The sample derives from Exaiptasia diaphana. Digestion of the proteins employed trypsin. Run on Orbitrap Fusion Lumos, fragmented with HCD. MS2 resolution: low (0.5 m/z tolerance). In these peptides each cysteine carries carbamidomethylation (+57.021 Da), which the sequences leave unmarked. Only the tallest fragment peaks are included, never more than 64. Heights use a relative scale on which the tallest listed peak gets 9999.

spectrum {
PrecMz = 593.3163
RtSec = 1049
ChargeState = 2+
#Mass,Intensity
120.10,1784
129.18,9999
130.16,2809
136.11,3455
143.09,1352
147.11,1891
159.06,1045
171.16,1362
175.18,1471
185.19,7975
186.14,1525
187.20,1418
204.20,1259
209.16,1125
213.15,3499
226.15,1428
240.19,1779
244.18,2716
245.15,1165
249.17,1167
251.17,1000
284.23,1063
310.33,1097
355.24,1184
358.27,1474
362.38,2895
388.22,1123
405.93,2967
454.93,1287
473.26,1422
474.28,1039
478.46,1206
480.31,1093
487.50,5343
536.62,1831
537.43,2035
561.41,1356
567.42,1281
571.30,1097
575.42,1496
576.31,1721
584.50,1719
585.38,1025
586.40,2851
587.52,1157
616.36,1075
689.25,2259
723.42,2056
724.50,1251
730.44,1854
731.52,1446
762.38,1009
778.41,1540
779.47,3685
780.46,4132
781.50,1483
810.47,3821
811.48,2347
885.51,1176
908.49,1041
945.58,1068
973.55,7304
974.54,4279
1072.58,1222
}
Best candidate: IVYSHLDNPK (confidence 99%)
Formula: C54H84N14O16 | Precursor error: -0.8 ppm | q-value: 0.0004 | From protein: Aconitate hydratase, mitochondrial (A0A913X5C2) | Residues: 69-78 | Organism: Exaiptasia diaphana | Precursor neutral mass: 1184.618 Da
Peak labels:
147.11	y1
244.18	y2
473.26	y4
586.40	y5
723.42	y6
362.38	y6^2
810.47	y7
973.55	y8
487.50	y8^2
1072.58	y9
213.15	b2
129.18	y1-H2O
226.15	y2-H2O
185.19	a2
358.27	y3 or b3-H2O
405.93	y7^2 or b7-H2O^2
584.50	prec-H2O^2
136.11	immonium Y
587.52	y5+i
724.50	y6+i
811.48	y7+i
974.54	y8+i